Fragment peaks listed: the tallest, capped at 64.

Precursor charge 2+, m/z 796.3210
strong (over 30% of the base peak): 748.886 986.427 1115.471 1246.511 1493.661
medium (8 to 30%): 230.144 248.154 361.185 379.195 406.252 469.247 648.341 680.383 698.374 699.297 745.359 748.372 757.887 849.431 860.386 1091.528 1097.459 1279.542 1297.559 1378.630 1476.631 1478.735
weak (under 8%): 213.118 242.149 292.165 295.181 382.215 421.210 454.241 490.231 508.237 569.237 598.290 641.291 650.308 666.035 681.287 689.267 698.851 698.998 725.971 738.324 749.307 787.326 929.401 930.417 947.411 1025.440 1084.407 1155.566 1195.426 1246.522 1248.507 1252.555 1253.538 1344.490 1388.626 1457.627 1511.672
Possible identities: {"DK(+4.03)MEGS(+79.97)DFESSGGR(+6.02)": "almost certain"}
Calculated mass: 1590.6267 Da | Share of listed intensity explained: 40% | Backbone bonds with an ion: 9 of 13 | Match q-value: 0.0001 | Protein: Inhibitor of growth protein 5 (ING5, Q8WYH8) | Taxon: Homo sapiens | Measured neutral mass: 1590.627 Da
Explained peaks:
y3	295.18
y4	382.22
y5	469.25
y6	598.29
y7	745.36
y8	860.39
y10	1084.41
y12	1344.49
b2	248.15
b3	379.20
b4	508.24
y9-H3PO4	929.40
y10-H3PO4	986.43
y11-H3PO4	1115.47
y12-H3PO4	1246.51
y13-H3PO4	1378.63
b2-H2O	230.14
b3-H2O	361.19
b4-H2O	490.23
b7-H3PO4	749.31

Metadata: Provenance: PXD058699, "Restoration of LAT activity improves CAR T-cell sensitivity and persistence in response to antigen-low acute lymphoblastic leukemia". The sample material stems from Homo sapiens. The proteins were cleaved with trypsin. Spectrometer: Q Exactive HF-X. Fragment peaks have been charge-reduced to 1+ wherever their charge could be determined.